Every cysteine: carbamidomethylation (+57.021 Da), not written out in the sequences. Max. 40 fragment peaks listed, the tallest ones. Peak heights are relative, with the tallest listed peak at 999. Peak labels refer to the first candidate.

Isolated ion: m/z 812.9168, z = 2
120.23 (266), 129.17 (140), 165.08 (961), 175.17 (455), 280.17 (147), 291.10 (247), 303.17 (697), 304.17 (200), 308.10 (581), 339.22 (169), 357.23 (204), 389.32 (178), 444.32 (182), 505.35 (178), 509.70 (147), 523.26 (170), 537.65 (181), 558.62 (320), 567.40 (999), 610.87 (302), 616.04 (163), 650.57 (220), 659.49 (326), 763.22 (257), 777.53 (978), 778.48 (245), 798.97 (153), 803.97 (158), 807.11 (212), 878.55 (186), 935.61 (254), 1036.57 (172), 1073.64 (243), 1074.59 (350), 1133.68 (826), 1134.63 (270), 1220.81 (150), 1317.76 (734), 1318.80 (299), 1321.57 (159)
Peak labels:
y1: 175.17
a2: 280.17
b2-NH3: 291.10
b2: 308.10
y7++: 389.32
y4: 444.32
y11++: 567.40
y12++: 610.87
y13-H2O++: 650.57
y13++: 659.49
y7: 777.53
y7 isotope: 778.48
p-H2O++: 803.97
y8: 878.55
y9: 935.61
y10: 1036.57
y11: 1133.68
y11 isotope: 1134.63
y12: 1220.81
y13: 1317.76
y13 isotope: 1318.80
Interpretation: FCPSPTGTPHVGLVR
Conf.: 0.99
Calculated mass: 1623.8191 Da
Mass error: -0.1 ppm
Bonds covered: 9 of 14
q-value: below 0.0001
Protein's organism: Mycolicibacterium smegmatis
Order not fixed by the main ion series: F1-C2, P9-V11, G12-V14

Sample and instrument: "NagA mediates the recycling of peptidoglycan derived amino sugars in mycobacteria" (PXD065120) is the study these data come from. The sample originates from Mycolicibacterium smegmatis. Cleavage enzyme: trypsin. The instrument in this experiment was Orbitrap Fusion. Fragment m/z values are accurate only to about 0.5.